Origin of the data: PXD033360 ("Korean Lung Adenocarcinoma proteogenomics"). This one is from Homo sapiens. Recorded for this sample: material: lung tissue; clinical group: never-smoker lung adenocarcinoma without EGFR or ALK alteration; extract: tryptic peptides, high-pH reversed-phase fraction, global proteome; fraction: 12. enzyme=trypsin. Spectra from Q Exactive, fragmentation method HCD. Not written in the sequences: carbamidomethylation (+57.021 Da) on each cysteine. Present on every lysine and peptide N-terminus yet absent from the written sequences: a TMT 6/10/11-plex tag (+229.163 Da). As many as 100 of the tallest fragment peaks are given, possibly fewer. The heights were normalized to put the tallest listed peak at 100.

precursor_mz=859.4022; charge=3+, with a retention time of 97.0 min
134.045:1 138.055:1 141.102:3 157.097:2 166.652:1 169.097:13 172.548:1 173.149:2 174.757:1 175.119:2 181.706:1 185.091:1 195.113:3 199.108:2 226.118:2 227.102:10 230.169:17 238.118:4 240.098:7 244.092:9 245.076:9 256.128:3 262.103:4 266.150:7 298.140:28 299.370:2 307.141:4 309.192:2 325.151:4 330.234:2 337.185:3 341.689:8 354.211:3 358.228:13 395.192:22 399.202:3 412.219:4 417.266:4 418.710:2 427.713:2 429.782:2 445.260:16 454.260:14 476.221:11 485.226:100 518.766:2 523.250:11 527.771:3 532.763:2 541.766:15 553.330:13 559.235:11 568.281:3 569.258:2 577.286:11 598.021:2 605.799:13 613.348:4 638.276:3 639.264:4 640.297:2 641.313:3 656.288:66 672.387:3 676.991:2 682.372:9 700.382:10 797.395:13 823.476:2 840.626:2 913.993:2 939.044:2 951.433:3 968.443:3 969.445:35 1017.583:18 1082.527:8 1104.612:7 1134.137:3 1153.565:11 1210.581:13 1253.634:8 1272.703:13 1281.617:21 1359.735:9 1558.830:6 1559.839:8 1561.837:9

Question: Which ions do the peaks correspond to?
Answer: 134.05 = y(1), 141.10 = AP-CO internal, 157.10 = SP-CO internal, 169.10 = AP internal, 185.09 = SP internal, 195.11 = PP internal, 199.11 = PE-CO internal, 226.12 = GAP internal, 227.10 = PE internal, 230.17 = intact tag, 238.12 = PAS-H2O internal, 244.09 = y(2)-H2O, 245.08 = y(2)-NH3, 256.13 = PAS internal, 262.10 = y(2), 266.15 = APP internal, 298.14 = PEA internal, 337.19 = APPA internal, 341.69 = b(4)^2, 395.19 = PEAP internal, 399.20 = b(5)^2, 418.71 = b(6)-H2O^2, 427.71 = b(6)^2, 454.26 = b(2), 476.22 = b(7)-H2O^2, 485.23 = b(7)^2, 523.25 = PPAEQ internal, 532.76 = b(8)-H2O^2, 541.77 = b(8)^2, 553.33 = b(3), 559.24 = y(5), 568.28 = b(9)-H2O^2, 569.26 = PASSPE internal, 577.29 = b(9)^2, 605.80 = b(10)^2, 638.28 = y(6)-H2O, 639.26 = y(6)-NH3, 641.31 = b(11)^2, 656.29 = y(6), 682.37 = b(4), 797.40 = b(5), 951.43 = b(7)-H2O, 969.45 = b(7), 1082.53 = b(8), 1153.57 = b(9), 1210.58 = b(10), 1253.63 = a(11), 1281.62 = b(11)

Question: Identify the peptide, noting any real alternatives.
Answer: SHVEDGDIAGAPASSPEAPPAEQD - almost certain

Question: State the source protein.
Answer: Ribosome-binding protein 1 (RRBP1, Q9P2E9), residues 1263 to 1286.

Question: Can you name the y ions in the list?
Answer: y1, y2, y5 and y6.